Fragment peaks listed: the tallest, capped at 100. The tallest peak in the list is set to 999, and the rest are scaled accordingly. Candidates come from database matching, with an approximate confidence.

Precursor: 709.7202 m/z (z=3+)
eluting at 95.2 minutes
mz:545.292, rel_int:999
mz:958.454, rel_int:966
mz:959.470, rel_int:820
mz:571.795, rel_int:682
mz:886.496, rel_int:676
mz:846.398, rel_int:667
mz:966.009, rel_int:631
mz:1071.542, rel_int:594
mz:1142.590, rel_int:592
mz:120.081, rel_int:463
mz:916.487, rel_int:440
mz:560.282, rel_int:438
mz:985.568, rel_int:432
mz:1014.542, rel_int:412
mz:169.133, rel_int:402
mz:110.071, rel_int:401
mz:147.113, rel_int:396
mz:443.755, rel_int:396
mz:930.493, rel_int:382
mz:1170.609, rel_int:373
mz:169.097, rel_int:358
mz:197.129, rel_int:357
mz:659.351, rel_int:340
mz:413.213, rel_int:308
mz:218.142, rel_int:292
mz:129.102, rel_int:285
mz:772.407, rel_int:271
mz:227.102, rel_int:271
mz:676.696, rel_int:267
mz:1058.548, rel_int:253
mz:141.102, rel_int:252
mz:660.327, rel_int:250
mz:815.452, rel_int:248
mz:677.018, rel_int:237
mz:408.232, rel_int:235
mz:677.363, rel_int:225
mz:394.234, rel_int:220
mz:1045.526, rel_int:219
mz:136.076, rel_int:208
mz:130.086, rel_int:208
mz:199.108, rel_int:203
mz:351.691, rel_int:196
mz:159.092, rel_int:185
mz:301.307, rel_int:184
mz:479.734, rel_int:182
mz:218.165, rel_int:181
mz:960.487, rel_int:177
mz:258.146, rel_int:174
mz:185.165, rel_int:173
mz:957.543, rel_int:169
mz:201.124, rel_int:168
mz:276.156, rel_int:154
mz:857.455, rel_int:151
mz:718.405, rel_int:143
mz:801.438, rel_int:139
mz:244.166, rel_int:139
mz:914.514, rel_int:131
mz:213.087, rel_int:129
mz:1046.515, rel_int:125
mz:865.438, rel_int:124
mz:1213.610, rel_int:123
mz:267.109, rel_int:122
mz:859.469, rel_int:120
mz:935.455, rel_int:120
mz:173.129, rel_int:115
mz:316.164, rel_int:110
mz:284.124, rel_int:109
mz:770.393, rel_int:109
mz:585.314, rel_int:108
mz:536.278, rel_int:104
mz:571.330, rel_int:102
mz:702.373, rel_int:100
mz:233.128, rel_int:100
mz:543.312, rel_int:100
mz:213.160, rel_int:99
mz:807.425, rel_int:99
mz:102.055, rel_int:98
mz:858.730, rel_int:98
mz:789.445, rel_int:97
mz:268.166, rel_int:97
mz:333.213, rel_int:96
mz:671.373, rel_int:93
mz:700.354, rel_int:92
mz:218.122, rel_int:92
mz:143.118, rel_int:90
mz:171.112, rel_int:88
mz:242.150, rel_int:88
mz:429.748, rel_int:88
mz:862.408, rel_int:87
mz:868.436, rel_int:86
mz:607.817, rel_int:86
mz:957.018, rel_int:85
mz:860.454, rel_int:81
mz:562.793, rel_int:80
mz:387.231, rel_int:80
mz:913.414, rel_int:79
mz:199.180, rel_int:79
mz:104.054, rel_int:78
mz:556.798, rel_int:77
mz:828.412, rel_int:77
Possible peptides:
- VPAFVRMIAPEGSLVFHEK [near certain]
Modified residues: none
Calculated mass: 2126.1347 Da
Intensity explained: 40%
Backbone bonds with an ion: 15 of 18
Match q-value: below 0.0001
Protein's organism: Mus musculus
Precursor neutral mass: 2126.139 Da
Stretches of unproven order: F4-V5, R6-M7, S13-L14
Assigned peaks: 102.055 imm(E) | 104.054 imm(M) | 110.071 imm(H) | 120.081 imm(F) | 129.102 y1-H2O | 130.086 y1-NH3 | 147.113 y1 | 169.133 a2 | 197.129 b2 | 258.146 y2-H2O | 268.166 b3 | 276.156 y2 | 284.124 int PEG | 316.164 int PAF | 413.213 y3 | 560.282 y4 | 562.793 y10-H2O²⁺ | 571.795 y10²⁺ | 659.351 y5 | 676.696 y18³⁺ | 702.373 int PAFVRM | 801.438 b7 | 807.425 y14²⁺ | 859.469 y7 | 914.514 b8 | 916.487 y8 | 930.493 y16²⁺ | 957.018 y17-H2O²⁺ | 966.009 y17²⁺ | 985.568 b9 | 1014.542 y18²⁺ | 1045.526 y9 | 1142.590 y10 | 1213.610 y11
Probably co-isolated: GRISVGSDADLVIWDPDSVK, 3+, precursor 710.37. Ions: 333.213 y3 | 545.292 y5 | 846.398 y7 | 958.454 b10 | 1058.548 y9 | 1071.542 b11 | 1170.609 b12

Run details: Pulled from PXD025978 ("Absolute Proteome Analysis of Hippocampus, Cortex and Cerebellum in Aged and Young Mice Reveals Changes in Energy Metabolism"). Taxonomy: Mus musculus. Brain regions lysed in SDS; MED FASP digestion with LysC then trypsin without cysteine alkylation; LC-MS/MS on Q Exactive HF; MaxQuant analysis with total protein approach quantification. Experimental condition: strain: C57BL/10J; extract: SDS lysate, MED FASP LysC and trypsin digest. The protein sample was treated with trypsin for digestion. Tandem mass spectra were obtained on Q Exactive HF by means of HCD fragmentation.